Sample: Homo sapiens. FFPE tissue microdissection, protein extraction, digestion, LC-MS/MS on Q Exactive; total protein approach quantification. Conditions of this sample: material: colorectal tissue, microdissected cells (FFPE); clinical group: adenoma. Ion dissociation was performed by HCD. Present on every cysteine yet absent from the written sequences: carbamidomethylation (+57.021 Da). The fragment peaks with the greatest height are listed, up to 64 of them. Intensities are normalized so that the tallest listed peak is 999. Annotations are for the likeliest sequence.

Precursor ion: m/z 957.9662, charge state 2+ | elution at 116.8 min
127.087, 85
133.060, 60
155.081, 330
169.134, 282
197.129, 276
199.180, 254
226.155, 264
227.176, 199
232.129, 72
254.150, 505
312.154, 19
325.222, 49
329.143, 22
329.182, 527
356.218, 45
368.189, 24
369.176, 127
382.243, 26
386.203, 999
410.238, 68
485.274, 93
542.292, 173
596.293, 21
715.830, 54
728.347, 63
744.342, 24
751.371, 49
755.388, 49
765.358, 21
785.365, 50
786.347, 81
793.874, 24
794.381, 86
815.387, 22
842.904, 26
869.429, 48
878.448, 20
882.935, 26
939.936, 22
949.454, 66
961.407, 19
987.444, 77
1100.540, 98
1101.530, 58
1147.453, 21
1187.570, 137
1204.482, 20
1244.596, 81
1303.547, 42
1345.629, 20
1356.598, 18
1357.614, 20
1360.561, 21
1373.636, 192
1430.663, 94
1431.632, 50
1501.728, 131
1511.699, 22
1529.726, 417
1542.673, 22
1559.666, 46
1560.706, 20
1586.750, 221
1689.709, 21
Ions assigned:
- internal GP-CO, 127.087
- y(1), 133.060
- internal GP, 155.081
- internal PV-CO, 169.134
- internal PV, 197.129
- a(2), 199.180
- b(2), 227.176
- y(2), 232.129
- internal VGP, 254.150
- y(3)-NH3, 312.154
- y(3), 329.182
- b(3), 356.218
- y(4)-NH3, 369.176
- y(4), 386.203
- y(5), 485.274
- b(13) 2+, 715.830
- b(14) 2+, 765.358
- b(15)-NH3 2+, 785.365
- b(15) 2+, 793.874
- y(9), 815.387
- b(17)-H2O 2+, 882.935
- prec-NH3 2+, 949.454
- b(9), 1100.540
- b(10), 1187.570
- b(11), 1244.596
- b(12)-NH3, 1356.598
- b(12), 1373.636
- b(13), 1430.663
- a(14), 1501.728
- b(14)-H2O, 1511.699
- b(14), 1529.726
- y(15)-NH3, 1542.673
- b(15), 1586.750
Peptide candidates:
  LLEGEECRLSGEGVGPVN, confident, 99%
Molecular formula: C79H131N23O30S; Theoretical neutral mass: 1913.9153 Da; Protein: Keratin, type II cytoskeletal 5 (KRT5, P13647); Location: 473-490; Stretches of unproven order: G4-L9